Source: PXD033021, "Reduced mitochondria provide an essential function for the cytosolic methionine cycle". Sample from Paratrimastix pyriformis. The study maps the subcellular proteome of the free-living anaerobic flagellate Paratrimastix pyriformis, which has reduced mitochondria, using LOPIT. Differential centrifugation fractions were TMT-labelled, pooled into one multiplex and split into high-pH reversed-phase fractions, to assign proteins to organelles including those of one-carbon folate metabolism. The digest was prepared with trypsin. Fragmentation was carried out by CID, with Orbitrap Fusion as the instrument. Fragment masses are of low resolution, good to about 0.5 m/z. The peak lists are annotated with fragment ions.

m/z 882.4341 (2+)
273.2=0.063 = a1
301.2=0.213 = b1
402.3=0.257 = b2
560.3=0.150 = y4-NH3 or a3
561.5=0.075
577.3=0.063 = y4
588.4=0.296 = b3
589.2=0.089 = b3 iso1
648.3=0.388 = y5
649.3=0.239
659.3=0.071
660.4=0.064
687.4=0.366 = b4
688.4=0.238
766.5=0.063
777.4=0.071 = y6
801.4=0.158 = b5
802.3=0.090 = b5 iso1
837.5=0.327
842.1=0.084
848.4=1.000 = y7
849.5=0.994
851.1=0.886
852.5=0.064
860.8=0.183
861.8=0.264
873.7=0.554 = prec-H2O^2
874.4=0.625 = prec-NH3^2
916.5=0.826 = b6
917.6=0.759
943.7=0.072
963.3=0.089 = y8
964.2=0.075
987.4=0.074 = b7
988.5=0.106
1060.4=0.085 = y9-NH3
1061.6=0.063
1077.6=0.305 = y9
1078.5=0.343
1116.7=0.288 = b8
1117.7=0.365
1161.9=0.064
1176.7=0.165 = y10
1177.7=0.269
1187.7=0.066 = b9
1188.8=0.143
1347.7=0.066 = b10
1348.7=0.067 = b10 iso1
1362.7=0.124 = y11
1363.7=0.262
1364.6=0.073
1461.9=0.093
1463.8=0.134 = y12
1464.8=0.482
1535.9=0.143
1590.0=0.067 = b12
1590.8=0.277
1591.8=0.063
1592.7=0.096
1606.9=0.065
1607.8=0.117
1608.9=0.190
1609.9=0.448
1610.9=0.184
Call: (+229.16)-ATWVNDAEAC(+57.02)LER (99%)
Modifications: a TMT 6/10/11-plex tag on the N-terminus and carbamidomethylation on C10
Theoretical neutral mass: 1762.8511 Da
Precursor mass error: +1.4 ppm
Bond coverage: 11 of 12
Source protein: Pre-mRNA-processing factor 6 (PAPYR_10087, A0ABQ8U9I2)
Residues: 171-183